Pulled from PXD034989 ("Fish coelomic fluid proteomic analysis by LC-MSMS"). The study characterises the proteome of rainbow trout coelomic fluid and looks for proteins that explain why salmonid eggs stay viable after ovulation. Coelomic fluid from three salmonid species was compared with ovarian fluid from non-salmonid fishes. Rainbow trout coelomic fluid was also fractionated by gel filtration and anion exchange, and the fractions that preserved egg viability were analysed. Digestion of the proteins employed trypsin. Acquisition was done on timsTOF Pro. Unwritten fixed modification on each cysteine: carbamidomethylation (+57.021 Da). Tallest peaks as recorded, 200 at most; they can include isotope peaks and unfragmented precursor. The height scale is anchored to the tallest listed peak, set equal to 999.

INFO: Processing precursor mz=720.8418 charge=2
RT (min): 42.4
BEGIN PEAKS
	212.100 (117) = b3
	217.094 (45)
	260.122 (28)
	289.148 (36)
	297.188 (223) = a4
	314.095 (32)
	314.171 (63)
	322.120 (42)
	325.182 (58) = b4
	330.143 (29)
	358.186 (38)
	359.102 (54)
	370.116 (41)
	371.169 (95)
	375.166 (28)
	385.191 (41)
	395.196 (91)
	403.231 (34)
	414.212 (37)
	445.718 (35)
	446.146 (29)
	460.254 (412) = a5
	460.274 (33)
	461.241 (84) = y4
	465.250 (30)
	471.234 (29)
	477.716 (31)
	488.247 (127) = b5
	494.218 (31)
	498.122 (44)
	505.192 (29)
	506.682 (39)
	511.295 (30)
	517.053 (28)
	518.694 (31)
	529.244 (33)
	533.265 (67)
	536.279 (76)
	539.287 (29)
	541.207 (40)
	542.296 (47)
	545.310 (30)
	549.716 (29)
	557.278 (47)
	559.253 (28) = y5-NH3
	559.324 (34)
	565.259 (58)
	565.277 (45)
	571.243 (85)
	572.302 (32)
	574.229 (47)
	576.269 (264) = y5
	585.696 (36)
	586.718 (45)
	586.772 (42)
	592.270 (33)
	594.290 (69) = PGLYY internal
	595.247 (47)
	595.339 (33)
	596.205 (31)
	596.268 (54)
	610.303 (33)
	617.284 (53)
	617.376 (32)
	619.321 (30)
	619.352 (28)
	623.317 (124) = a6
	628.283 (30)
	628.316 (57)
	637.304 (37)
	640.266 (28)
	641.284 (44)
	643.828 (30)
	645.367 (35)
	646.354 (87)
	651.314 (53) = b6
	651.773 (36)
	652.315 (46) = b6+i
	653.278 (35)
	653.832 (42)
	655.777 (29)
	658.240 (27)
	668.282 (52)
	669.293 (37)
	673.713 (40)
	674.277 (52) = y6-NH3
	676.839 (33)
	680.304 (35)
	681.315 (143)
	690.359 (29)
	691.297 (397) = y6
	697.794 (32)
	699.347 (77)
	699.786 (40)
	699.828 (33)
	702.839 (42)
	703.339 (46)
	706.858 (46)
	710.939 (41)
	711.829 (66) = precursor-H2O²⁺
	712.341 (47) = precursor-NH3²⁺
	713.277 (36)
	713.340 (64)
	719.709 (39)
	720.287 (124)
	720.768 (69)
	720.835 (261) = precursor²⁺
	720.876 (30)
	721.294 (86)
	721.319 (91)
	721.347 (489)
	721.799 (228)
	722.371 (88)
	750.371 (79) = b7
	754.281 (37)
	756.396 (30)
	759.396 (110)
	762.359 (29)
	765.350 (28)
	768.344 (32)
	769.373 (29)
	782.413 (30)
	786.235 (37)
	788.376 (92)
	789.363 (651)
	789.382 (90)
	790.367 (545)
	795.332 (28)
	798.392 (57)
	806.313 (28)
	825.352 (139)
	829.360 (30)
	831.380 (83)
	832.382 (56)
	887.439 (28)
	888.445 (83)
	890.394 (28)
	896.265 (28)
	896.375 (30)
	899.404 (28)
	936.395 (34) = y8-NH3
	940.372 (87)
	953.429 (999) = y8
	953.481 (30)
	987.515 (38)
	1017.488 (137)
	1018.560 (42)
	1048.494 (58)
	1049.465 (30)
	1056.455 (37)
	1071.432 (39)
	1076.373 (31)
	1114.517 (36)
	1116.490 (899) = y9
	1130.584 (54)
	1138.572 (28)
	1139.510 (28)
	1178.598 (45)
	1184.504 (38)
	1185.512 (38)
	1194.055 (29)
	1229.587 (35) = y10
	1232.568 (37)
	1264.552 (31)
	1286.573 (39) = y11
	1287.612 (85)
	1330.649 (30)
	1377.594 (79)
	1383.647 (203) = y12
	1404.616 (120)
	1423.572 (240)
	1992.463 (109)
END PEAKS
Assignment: GPGLYYVDDNATR (99%)
Formula: C63H93N17O22 | Observed mass: 1439.669 Da | Residues whose order the peaks leave open: N10-R13